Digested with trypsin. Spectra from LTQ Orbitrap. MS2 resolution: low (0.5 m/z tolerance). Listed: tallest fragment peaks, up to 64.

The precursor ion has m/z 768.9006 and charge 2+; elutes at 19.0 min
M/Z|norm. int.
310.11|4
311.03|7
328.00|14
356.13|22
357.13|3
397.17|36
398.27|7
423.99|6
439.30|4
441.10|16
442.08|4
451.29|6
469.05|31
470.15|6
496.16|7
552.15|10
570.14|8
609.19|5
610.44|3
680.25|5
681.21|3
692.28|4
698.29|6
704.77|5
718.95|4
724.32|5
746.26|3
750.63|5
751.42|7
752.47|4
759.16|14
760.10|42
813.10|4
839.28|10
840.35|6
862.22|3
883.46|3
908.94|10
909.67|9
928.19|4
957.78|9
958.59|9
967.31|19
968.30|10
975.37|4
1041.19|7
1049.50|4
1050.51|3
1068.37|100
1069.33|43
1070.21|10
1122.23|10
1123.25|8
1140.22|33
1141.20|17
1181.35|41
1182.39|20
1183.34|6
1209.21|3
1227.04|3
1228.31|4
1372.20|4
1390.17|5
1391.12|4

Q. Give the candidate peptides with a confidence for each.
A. AGGGLITQDDLVSYK
Certainty: almost certain, 99%
Also possible: none close

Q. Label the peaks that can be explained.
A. 310.11 (y2); 328.00 (a5); 356.13 (b5); 357.13 (b5 13C); 397.17 (y3); 398.27 (y3 13C); 441.10 (a6); 451.29 (b6-H2O); 469.05 (b6); 470.15 (b6 13C); 496.16 (y4); 552.15 (b7-H2O); 570.14 (b7); 609.19 (y5); 680.25 (b8-H2O); 698.29 (b8); 704.77 (y13 2+); 724.32 (y6); 760.10 (precursor-H2O 2+); 813.10 (b9); 839.28 (y7); 840.35 (y7 13C); 928.19 (b10); 967.31 (y8); 968.30 (y8 13C); 1041.19 (b11); 1068.37 (y9); 1069.33 (y9 13C); 1140.22 (b12); 1141.20 (b12 13C); 1181.35 (y10); 1182.39 (y10 13C)

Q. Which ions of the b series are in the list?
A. b5, b6, b7, b8, b9, b10, b11 and b12.

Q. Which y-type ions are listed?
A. y2, y3, y4, y5, y6, y7, y8, y9, y10 and y13.

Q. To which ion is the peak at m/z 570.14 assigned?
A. m/z 570.14 is b7: the first 7 residues (AGGGLIT), charge 1+.